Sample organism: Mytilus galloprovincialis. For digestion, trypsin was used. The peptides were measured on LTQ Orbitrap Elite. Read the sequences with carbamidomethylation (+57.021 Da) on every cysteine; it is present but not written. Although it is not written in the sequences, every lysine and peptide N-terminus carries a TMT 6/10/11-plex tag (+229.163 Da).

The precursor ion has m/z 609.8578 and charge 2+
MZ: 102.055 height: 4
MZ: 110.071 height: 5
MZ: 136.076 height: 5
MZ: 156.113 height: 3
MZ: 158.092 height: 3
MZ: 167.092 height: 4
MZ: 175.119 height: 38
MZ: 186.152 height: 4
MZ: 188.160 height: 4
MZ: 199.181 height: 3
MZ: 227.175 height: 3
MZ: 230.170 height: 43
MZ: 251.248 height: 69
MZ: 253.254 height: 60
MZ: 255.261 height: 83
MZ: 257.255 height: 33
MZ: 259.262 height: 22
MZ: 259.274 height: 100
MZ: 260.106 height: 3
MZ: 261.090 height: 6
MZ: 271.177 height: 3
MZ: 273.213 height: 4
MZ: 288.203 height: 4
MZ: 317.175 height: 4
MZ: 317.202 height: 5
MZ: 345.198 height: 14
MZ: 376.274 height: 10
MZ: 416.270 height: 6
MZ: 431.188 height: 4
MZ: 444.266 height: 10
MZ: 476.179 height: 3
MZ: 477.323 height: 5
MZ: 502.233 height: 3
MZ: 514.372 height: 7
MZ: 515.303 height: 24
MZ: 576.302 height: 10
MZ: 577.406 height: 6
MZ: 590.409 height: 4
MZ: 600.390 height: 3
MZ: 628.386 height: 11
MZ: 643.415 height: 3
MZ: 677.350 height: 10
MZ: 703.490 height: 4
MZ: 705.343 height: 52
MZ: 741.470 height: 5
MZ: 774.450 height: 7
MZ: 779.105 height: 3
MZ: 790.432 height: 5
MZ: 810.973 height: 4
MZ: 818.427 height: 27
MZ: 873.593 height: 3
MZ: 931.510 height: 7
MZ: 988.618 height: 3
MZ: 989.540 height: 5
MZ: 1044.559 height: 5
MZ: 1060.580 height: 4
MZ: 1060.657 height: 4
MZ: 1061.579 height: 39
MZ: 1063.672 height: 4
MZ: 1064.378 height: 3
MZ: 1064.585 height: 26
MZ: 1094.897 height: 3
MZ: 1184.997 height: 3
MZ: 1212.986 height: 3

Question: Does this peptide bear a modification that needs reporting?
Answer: No, nothing to report.

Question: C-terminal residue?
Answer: Arginine, i.e. R.

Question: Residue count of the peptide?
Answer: Length: 8 residues.

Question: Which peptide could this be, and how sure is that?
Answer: SQMELIIR
Estimated probability: 99%

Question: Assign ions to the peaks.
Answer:
| m/z | ion |
|---|---|
| 102.055 | E immonium |
| 158.092 | y1-NH3 |
| 175.119 | y1 |
| 230.170 | intact tag |
| 271.177 | y2-NH3 |
| 288.203 | y2 |
| 317.202 | b1 |
| 514.372 | y4 |
| 576.302 | b3 |
| 643.415 | y5 |
| 677.350 | a4 |
| 705.343 | b4 |
| 774.450 | y6 |
| 790.432 | a5 |
| 818.427 | b5 |
| 931.510 | b6 |
Another precursor seems to contribute: DVAILTK, charge 2, m/z 609.40; its peaks: y1 376.274, b2 444.266, y2 477.323, b3 515.303, y3 590.409, b4 628.386, y4 703.490, b5 741.470, y6 873.593